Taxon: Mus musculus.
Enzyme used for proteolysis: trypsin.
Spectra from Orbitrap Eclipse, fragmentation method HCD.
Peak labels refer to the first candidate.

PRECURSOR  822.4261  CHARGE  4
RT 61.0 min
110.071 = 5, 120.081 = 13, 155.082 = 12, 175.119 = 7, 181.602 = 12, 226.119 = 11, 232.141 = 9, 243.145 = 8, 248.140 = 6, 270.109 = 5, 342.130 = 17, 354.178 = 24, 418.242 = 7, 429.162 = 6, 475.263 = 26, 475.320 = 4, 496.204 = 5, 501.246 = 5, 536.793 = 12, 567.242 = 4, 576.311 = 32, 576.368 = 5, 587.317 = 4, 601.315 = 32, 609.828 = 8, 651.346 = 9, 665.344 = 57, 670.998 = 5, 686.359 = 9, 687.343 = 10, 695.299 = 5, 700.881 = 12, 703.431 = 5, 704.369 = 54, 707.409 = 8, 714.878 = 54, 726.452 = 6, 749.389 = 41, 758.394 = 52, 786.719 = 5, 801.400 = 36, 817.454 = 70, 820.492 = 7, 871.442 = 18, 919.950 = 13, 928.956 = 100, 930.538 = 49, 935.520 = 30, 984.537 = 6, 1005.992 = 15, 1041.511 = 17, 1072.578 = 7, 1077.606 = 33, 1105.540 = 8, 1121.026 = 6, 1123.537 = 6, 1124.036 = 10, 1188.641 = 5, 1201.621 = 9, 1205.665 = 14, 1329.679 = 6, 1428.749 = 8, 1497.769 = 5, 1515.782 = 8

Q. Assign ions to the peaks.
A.
y1: 175.119
y2: 232.141
y4: 418.242
y5: 475.263
y6: 576.311
y7: 704.369
y8: 817.454
y9: 930.538
y10: 1077.606
y11: 1205.665
b2: 475.320
b3: 576.368
b4: 707.409
b5: 820.492
b6: 935.520
b7: 1072.578
b7++: 536.793
b8: 1201.621
b8++: 601.315
b9: 1329.679
b9++: 665.344
b10: 1428.749
b10++: 714.878
b11: 1515.782
b11++: 758.394
b13++: 871.442
b14++: 928.956
b16++: 1005.992
b17++: 1041.511
b18++: 1105.540
y7-H2O: 686.359
y7-NH3: 687.343
y11-NH3: 1188.641
b11-H2O: 1497.769
b11-H2O++: 749.389
b14-H2O++: 919.950
internal PG: 155.082
internal PGA: 226.119
internal DPG: 270.109
internal PED: 342.130
internal PGAQ: 354.178
internal SPED: 429.162
internal PEDPG: 496.204
internal PGAQF: 501.246
internal PEDPGA: 567.242
H immonium: 110.071
F immonium: 120.081

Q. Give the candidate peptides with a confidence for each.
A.
* [+304.2071]-GLTMLDHEQVSPEDPGAQFLIQTGSVGR (0.99)

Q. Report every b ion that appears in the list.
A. b2, b3, b4, b5, b6, b7, b8, b9, b10, b11, b13, b14, b16, b17 and b18.

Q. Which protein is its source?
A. SUMO-activating enzyme subunit 1 (Sae1, Q9R1T2), residues 66 to 93.

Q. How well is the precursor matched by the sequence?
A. m/z calculated: 822.4229. Resulting error: +3.9 ppm.